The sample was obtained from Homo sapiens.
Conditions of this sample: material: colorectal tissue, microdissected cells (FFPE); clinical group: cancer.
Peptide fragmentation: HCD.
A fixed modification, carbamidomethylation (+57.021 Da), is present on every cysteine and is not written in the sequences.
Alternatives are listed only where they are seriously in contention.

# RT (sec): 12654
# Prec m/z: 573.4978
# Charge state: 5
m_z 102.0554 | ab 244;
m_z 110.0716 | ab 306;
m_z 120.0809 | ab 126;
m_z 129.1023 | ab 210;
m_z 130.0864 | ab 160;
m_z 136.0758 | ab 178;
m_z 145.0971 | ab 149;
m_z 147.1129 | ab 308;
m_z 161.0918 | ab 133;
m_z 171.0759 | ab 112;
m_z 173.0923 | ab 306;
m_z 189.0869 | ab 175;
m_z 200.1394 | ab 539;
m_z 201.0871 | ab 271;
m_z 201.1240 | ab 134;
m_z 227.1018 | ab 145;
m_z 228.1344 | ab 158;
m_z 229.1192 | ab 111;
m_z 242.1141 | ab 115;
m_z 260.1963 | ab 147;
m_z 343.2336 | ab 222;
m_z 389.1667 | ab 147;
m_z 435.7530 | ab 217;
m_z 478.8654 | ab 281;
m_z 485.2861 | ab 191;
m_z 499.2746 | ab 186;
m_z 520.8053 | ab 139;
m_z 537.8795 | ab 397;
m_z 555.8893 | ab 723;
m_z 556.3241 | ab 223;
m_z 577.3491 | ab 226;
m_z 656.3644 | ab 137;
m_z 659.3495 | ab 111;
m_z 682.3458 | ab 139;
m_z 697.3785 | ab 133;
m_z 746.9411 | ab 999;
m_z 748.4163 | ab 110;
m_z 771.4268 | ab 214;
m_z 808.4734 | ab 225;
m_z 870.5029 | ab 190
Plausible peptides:
#1 STAEVESALVEHEAVAEAAVVGHPHPVK	90%
PTMs: none; Molecular formula: C125H199N35O42; Calculated monoisotopic mass: 2862.4512 Da; Matched intensity: 42%; Bonds covered: 12 of 27; Precursor neutral mass: 2862.453 Da
Matched peaks:
- 102.06: imm E
- 110.07: imm H
- 129.10: y1-H2O
- 130.09: y1-NH3
- 147.11: y1
- 161.09: a2
- 171.08: b2-H2O
- 189.09: b2
- 242.11: b3-H2O
- 343.23: y3
- 389.17: b4
- 435.75: y8++
- 485.29: y9++
- 520.81: y10++
- 556.32: y11++
- 577.35: y5
- 656.36: y13++
- 659.35: y19+++
- 697.38: y6-NH3
- 771.43: y7
- 870.50: y8